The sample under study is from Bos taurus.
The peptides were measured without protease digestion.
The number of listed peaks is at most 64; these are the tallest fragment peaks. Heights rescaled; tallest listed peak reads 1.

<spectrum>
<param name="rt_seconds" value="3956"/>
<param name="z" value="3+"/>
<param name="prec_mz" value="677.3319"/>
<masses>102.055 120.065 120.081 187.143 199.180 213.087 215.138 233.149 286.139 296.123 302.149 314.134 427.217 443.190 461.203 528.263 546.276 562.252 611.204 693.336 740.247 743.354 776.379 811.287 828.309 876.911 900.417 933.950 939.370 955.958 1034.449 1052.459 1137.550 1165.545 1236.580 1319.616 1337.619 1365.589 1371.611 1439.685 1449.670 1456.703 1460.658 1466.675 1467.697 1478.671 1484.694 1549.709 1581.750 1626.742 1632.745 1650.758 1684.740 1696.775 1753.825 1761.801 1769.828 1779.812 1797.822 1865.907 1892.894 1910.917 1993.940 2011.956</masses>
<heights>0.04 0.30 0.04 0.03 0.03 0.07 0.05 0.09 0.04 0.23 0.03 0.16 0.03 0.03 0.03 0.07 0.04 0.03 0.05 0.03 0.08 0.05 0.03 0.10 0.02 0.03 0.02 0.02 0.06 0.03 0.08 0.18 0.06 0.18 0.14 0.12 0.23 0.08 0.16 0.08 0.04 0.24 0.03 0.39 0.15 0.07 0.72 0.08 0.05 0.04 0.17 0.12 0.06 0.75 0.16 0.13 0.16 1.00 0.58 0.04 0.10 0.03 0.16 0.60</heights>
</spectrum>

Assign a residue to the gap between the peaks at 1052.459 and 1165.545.
That is a gap of 113.086, so it matches leucine or isoleucine (L/I) (residue mass 113.084).

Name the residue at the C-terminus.
Threonine, i.e. T.

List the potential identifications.
DGDDAHEAKLIATFPDTLT (secure)

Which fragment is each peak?
102.055 -> y(1)-18, 120.065 -> y(1), 120.081 -> imm(F), 213.087 -> PD internal, 215.138 -> y(2)-18, 233.149 -> y(2), 296.123 -> PDT-18 internal, 314.134 -> PDT internal, 427.217 -> PDTL internal, 461.203 -> TFPD internal, 528.263 -> y(5)-18, 546.276 -> y(5), 611.204 -> b(6), 740.247 -> b(7), 776.379 -> y(7)-18, 811.287 -> b(8), 939.370 -> b(9), 955.958 -> b(18)^2, 1034.449 -> b(10)-18, 1052.459 -> b(10), 1137.550 -> a(11), 1165.545 -> b(11), 1236.580 -> b(12), 1319.616 -> b(13)-18, 1337.619 -> b(13), 1456.703 -> a(14), 1466.675 -> b(14)-18, 1484.694 -> b(14), 1581.750 -> b(15), 1696.775 -> b(16), 1769.828 -> a(17), 1779.812 -> b(17)-18, 1797.822 -> b(17), 1892.894 -> b(18)-18, 1910.917 -> b(18)